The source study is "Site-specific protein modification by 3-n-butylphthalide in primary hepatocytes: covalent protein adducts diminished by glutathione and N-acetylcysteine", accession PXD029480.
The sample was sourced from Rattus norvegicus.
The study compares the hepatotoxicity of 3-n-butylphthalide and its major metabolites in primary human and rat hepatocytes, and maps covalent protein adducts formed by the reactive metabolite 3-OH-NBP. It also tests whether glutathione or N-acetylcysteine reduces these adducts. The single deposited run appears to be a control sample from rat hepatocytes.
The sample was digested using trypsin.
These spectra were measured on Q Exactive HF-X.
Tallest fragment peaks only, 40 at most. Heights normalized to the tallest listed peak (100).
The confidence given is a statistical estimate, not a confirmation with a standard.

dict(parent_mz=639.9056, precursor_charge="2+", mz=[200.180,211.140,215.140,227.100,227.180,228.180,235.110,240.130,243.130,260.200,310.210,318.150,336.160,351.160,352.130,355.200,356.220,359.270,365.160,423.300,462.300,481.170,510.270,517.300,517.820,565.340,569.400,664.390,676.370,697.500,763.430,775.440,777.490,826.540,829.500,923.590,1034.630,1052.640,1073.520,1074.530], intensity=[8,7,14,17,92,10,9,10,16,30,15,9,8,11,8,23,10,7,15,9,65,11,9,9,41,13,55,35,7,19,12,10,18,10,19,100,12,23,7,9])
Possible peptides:
1) ILEPEKPIVLK [99%]
Mods: none
Theoretical neutral mass: 1277.7959 Da
Share of listed intensity explained: 51%
Source protein: Cytochrome P450 3A2 (Cyp3a2, P05183)
Species: Rattus norvegicus
Labelled peaks:
y2: 260.200
internal PEK: 355.200
b3: 356.220
y3: 359.270
internal PIVL: 423.300
y8(2+): 462.300
y9-18(2+): 517.820
internal PEKPI: 565.340
y5: 569.400
y6: 697.500
y7: 826.540
y8: 923.590
y9-18: 1034.630
y9: 1052.640